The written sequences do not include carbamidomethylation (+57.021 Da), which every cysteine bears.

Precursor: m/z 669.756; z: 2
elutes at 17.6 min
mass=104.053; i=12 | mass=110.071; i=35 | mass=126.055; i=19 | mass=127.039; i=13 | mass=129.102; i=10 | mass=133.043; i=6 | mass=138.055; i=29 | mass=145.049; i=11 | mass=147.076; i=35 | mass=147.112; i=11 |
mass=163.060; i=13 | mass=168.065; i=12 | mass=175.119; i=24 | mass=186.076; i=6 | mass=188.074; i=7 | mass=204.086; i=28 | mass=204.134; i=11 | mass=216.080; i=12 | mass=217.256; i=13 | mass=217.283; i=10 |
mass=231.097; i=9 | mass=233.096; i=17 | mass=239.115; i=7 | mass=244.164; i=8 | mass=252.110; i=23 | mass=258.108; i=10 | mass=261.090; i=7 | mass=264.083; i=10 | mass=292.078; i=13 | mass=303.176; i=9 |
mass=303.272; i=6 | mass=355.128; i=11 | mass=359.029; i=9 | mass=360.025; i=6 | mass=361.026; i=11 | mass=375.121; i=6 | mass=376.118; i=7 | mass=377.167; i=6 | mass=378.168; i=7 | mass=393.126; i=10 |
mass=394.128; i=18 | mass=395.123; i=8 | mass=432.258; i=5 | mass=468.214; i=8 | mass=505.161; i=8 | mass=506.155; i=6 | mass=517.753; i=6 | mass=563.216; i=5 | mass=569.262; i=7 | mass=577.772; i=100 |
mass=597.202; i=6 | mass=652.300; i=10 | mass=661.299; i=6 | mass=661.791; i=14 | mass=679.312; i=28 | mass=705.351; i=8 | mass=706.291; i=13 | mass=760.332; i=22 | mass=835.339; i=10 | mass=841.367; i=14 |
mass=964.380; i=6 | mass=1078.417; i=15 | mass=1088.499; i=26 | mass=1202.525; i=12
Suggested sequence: MENEECNEQR
Certainty: probable
Mods: only the fixed ones
Elemental formula: C49H79N17O23S2
Theoretical neutral mass: 1337.4976 Da
Matched intensity: 14%
Bond coverage: 6 of 9
Source protein: DnaJ homolog subfamily C member 12 (DNAJC12, Q9UKB3)
Organism: Homo sapiens
Precursor neutral mass: 1337.497 Da
Order not shown by the fragments: M1-E2, C6-E8
Annotated peaks: 175.119 -> y1, 303.176 -> y2, 706.291 -> y5, 835.339 -> y6, 964.380 -> y7, 1078.417 -> y8, 261.090 -> b2, 233.096 -> a2, 104.053 -> immonium M, 133.043 -> immonium C(cam)

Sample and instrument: Material from Homo sapiens was analysed. Proteolytic enzyme: trypsin. The instrument was Q Exactive HF, and the fragmentation method was HCD.